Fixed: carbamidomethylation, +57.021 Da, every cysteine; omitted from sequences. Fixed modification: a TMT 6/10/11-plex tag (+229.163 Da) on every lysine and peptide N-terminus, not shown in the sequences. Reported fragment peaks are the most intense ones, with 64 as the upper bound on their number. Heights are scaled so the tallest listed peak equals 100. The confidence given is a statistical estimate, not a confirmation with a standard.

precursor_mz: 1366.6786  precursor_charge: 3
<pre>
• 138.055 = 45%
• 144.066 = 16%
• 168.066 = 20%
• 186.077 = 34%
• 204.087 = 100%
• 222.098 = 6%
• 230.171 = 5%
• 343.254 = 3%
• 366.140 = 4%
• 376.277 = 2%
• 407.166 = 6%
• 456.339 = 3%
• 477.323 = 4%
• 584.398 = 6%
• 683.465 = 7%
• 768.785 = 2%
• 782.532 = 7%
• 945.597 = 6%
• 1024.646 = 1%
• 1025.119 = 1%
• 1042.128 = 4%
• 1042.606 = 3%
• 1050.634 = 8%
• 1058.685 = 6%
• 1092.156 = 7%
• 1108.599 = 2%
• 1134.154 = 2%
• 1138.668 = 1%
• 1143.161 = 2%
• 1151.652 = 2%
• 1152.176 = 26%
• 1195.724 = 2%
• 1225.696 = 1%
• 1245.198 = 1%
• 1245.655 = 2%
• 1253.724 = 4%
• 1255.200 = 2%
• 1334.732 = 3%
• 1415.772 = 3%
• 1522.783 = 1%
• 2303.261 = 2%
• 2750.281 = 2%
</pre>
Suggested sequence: LLQVVYLHSNNITK, glycosylated (about 1997 Da of glycan, composition uncertain), taking the precursor as the M+1 isotope peak
Posterior probability: 90%
Measured neutral mass: 4097.014 Da
Fragment assignments:
<pre>
• 138.055 = 45% = ox HexNAc fragment
• 144.066 = 16% = ox HexNAc fragment
• 168.066 = 20% = ox HexNAc-2H2O
• 186.077 = 34% = ox HexNAc-H2O
• 204.087 = 100% = ox HexNAc
• 222.098 = 6% = n/a
• 230.171 = 5% = tag ion
• 343.254 = 3% = b1
• 366.140 = 4% = ox HexHexNAc
• 376.277 = 2% = y1
• 407.166 = 6% = n/a
• 456.339 = 3% = b2
• 477.323 = 4% = y2
• 584.398 = 6% = b3
• 683.465 = 7% = b4
• 768.785 = 2% = n/a
• 782.532 = 7% = b5
• 945.597 = 6% = b6
• 1024.646 = 1% = n/a
• 1025.119 = 1% = n/a
• 1042.128 = 4% = n/a
• 1042.606 = 3% = n/a
• 1050.634 = 8% = Y0²⁺
• 1058.685 = 6% = b7
• 1092.156 = 7% = n/a
• 1108.599 = 2% = n/a
• 1134.154 = 2% = n/a
• 1138.668 = 1% = n/a
• 1143.161 = 2% = n/a
• 1151.652 = 2% = n/a
• 1152.176 = 26% = Y1²⁺
• 1195.724 = 2% = n/a
• 1225.696 = 1% = n/a
• 1245.198 = 1% = n/a
• 1245.655 = 2% = n/a
• 1253.724 = 4% = Y2²⁺
• 1255.200 = 2% = n/a
• 1334.732 = 3% = Y3²⁺
• 1415.772 = 3% = Y4²⁺
• 1522.783 = 1% = n/a
• 2303.261 = 2% = n/a
• 2750.281 = 2% = n/a
</pre>

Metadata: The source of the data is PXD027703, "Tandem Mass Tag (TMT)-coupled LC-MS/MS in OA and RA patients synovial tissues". Material from Homo sapiens was analysed. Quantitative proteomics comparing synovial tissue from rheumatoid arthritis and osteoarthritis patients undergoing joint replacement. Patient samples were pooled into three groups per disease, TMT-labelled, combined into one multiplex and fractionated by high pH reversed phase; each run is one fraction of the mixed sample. Recorded for this sample: run type: fraction series; material: synovial tissue; mixed groups: rheumatoid arthritis pools and osteoarthritis pools; extract: high pH reversed-phase peptide fraction. Cleavage enzyme: trypsin. Instrument = Q Exactive; fragmentation = HCD.